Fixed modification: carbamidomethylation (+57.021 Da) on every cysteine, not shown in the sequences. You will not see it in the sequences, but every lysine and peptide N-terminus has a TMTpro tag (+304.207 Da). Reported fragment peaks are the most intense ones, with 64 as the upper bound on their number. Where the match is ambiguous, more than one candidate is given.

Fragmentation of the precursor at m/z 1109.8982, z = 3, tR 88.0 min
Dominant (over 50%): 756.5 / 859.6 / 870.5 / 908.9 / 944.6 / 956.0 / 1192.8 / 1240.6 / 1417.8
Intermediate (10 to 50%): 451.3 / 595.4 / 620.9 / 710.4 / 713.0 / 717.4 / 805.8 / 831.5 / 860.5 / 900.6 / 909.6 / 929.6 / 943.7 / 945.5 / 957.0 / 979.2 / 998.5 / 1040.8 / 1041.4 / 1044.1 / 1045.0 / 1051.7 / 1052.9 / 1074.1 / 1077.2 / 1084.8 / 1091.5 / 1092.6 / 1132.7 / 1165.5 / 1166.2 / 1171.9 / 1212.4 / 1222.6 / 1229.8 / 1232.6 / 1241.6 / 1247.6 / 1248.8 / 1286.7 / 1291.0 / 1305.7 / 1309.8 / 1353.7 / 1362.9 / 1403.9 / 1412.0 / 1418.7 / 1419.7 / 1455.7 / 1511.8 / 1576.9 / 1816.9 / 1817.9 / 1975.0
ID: LGELNIGMDGLGNEVSALNQQCN[+0.9840]GSK
Confidence in the match: confident, 98%
Modified residues: deamidation on N23 | Formula: C126[13C]14H233N35[15N]4O49S2 | Calculated mass: 3326.6732 Da | Bonds covered: 18 of 25 | Source protein: WD repeat-containing protein 47 (WDR47, O94967) | Protein positions: 483-508 | Protein's organism: Homo sapiens | Observed mass: 3326.673 Da
What each peak is: b14++ 859.6 | b6 944.6 | y5 or y13++ 870.5 | y8 1240.6 | y11++ 756.5 | b15++ 908.9 | b11 1417.8 | y20++ 1192.8 | y15++ 956.0 | y11 1511.8 | y9 1353.7 | y6 998.5 | b17-H2O++ 979.2 | b15 1816.9 | y8 isotope 1241.6 | b16-H2O++ 943.7 | b9 1247.6 | y1 451.3 | b8 1132.7 | b20++ 1165.5 | y3 595.4 | b21++ 1229.8 | b11 isotope 1418.7 | b9 isotope 1248.8 | b15 isotope 1817.9 | b6 isotope 945.5 | y10++ 713.0 | b22++ 1309.8 | y4 710.4 | y8-H2O 1222.6 | y8++ 620.9 | y25++ 1455.7 | b4 717.4 | b5 831.5 | b17 1975.0 | y23++ 1362.9 | y17++ 1041.4 | b10-H2O 1286.7

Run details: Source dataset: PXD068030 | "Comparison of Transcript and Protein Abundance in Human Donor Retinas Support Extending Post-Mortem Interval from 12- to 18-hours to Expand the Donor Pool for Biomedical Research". The sample was prepared from Homo sapiens. Recorded for this sample: material: retina (macular punch inferior to fovea); mixed in multiplex: post-mortem interval 12 h and 18 h, 7 donors; fraction: high pH fraction 27% acetonitrile. Proteolytic enzyme: trypsin. Fragmentation: CID; instrument: Orbitrap Eclipse. Low-resolution MS/MS; allow 0.5 m/z on fragment masses.